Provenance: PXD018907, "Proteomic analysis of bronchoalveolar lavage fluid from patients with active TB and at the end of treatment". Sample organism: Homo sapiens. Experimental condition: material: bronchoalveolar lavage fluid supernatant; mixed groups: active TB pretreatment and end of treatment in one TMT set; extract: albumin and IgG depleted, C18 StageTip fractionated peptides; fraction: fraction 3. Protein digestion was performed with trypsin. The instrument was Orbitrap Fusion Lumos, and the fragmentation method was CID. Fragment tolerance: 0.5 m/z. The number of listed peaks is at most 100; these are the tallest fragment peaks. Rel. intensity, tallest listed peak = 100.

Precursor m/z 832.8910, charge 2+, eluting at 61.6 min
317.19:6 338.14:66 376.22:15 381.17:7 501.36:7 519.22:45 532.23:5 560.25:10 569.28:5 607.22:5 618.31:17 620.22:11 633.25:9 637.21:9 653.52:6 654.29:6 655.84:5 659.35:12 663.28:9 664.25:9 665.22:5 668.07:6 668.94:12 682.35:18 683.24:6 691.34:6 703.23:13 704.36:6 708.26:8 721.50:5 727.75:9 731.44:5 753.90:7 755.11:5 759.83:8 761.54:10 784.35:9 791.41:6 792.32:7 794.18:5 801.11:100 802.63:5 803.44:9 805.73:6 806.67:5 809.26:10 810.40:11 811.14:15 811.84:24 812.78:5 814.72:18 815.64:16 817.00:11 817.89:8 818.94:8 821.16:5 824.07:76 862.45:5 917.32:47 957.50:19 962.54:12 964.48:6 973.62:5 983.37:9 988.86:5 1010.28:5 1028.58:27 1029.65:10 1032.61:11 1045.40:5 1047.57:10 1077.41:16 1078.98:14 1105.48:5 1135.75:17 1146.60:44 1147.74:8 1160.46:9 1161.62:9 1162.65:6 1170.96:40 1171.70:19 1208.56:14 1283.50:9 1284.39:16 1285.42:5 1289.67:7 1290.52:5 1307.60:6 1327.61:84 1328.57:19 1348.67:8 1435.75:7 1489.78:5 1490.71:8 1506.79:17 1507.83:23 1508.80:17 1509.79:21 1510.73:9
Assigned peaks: y2 +YR (338.14), y5 +PSD (637.21), y6 +A (708.26), y8 +FQ (983.37), y9 +Y (1146.60), y11 +SD (1348.67), b1 +(tmt)-S (317.19), b3 +SD (519.22), b4 +Y (682.35), b6 +FQ (957.50), b7 +A (1028.58), b10 +PSD (1327.61), b11 +Y (1490.71), y5-NH3 (620.22), y6-NH3 (691.34), b3-H2O (501.36), b4-H2O (664.25), a2 (376.22), a4 (654.29), precursor-H2O^2+ (824.07), b4-H2O 13C (665.22), b4 13C (683.24), b7 13C (1029.65), y9 13C (1147.74), b10 13C (1328.57)
Likeliest peptide: (tmt)-SSDYFQAPSDYR
Posterior probability: 99%
Competing matches: none close
Modifications: a TMT 6/10/11-plex tag on the N-terminus
Calculated mass: 1663.7681 Da
Mass error: -0.4 ppm
Matched intensity: 38%
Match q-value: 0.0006
From protein: Galectin-3-binding protein (LGALS3BP, Q08380)
Location: 443-454
Species: Homo sapiens
Specificity: one end was not made by the enzyme
Order taken from the database: S2-D3, F5-Q6, P8-D10